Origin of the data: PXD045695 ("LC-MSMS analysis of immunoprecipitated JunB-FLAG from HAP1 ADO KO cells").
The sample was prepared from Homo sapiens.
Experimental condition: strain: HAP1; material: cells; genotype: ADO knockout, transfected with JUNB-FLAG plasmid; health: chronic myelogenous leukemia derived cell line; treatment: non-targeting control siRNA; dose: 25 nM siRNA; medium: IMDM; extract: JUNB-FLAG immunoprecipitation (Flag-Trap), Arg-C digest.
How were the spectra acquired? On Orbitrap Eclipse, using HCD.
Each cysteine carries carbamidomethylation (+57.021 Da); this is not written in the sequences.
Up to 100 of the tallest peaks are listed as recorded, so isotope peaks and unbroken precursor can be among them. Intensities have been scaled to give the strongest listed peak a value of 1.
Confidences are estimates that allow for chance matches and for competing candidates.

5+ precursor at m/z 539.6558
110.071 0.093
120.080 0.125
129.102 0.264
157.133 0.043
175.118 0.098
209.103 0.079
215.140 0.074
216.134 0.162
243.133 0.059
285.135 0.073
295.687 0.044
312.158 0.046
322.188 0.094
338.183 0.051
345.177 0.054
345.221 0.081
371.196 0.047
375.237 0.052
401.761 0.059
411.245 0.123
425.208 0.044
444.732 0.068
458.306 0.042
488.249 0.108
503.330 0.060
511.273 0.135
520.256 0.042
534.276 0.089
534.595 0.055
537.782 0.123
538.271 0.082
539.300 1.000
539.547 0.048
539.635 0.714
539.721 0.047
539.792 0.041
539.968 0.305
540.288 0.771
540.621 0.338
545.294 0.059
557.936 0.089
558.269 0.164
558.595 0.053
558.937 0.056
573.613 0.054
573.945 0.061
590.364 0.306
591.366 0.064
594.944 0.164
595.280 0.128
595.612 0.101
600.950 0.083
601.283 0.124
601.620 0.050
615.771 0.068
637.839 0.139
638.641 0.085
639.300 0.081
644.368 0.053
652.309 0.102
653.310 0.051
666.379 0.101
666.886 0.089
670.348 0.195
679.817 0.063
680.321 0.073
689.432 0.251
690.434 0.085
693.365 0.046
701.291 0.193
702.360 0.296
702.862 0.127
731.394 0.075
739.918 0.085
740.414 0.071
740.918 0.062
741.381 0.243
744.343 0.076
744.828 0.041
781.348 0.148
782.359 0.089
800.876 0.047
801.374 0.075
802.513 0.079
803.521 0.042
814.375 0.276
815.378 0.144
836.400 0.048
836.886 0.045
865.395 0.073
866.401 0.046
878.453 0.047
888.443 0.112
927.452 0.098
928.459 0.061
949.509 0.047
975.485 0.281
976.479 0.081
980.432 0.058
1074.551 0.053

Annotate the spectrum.
175.118,y1+ +R
338.183,y2+ +Y
741.381,y5+ +QM[Oxidation]K
371.196,y5++
615.771,y9++
679.817,y10++ +K
744.343,y11++ +E
800.876,y12++ +L
836.400,y13++ +A
557.936,y13+++
600.950,y14+++ +E
638.641,y15+++ +L
209.103,b2+ +AH
322.188,b3+ +L
652.309,b6+ +SEN
781.348,b7+ +E
520.256,b5-H2O+
110.071,H immonium
558.269,y13+++ iso1
601.283,y14+++ iso1
601.620,y14+++ iso2
653.310,b6+ iso1
680.321,y10++ iso1
801.374,y12++ iso1

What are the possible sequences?
AHLSENELEALEKNDMEQM[Oxidation]KYR 85%; else AHLSENELEALEKNDM[Oxidation]EQMKYR 10%
Too few site-determining ions to place the modification firmly.
Probably co-isolated: HFEATDILVSKISR/3 at m/z 539.30, with b2+ 285.135, y3+ 375.237, y4+ 503.330, y5+ 590.364, y6+ 689.432, b6+ 701.291, b7+ 814.375